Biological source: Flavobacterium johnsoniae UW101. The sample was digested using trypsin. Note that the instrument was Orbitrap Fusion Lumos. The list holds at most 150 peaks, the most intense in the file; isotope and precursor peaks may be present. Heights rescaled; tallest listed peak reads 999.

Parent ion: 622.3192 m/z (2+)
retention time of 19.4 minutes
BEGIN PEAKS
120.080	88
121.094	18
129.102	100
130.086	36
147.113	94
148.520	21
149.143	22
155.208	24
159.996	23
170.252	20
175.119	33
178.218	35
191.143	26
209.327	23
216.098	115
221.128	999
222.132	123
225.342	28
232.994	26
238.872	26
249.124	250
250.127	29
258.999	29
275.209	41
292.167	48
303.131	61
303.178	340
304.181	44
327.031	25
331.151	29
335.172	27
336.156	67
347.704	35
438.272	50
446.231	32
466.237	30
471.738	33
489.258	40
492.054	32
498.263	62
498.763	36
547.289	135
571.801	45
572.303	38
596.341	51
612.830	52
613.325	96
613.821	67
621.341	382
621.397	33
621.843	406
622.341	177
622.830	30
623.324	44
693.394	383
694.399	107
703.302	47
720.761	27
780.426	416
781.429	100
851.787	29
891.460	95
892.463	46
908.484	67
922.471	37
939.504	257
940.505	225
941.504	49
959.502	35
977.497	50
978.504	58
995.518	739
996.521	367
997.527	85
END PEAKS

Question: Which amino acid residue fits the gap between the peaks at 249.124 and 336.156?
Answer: Delta = 87.032; match: serine (S) (residue mass 87.032).

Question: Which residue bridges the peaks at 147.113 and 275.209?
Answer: Measured gap 128.096 versus residue mass 128.095: a match to lysine (K).

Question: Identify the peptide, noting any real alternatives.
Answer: TFSQSPGTYKK
Estimated probability: 99%

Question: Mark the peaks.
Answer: 221.128 = a(2); 995.518 = y(9); 780.426 = y(7); 693.394 = y(6); 996.521 = y(9) isotope; 249.124 = b(2); 547.289 = internal PGTYK; 222.132 = a(2) isotope; 216.098 = internal SQ; 694.399 = y(6) isotope; 129.102 = y(1)-H2O; 781.429 = y(7) isotope; 891.460 = y(8)-NH3; 147.113 = y(1); 120.080 = F immonium; 997.527 = y(9) 2nd isotope; 908.484 = y(8); 336.156 = b(3); 498.263 = y(9)^2; 303.131 = internal SQS; 978.504 = y(9)-H2O isotope; 596.341 = y(5); 977.497 = y(9)-H2O; 438.272 = y(3); 292.167 = internal YK; 892.463 = y(8)-NH3 isotope; 571.801 = y(10)^2; 275.209 = y(2); 489.258 = y(9)-H2O^2; 572.303 = y(10)^2 isotope; 498.763 = y(9)^2 isotope; 130.086 = y(1)-NH3; 446.231 = y(8)-NH3^2; 250.127 = b(2) isotope

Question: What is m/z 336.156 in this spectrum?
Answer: The peak at m/z 336.156 belongs to b(3), i.e. the first 3 residues (TFS), charge 1+.

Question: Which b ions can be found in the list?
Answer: b2 and b3.

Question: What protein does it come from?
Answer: Secretion system C-terminal sorting domain-containing protein (Fjoh_2150, A5FHZ4), residues 25 to 35.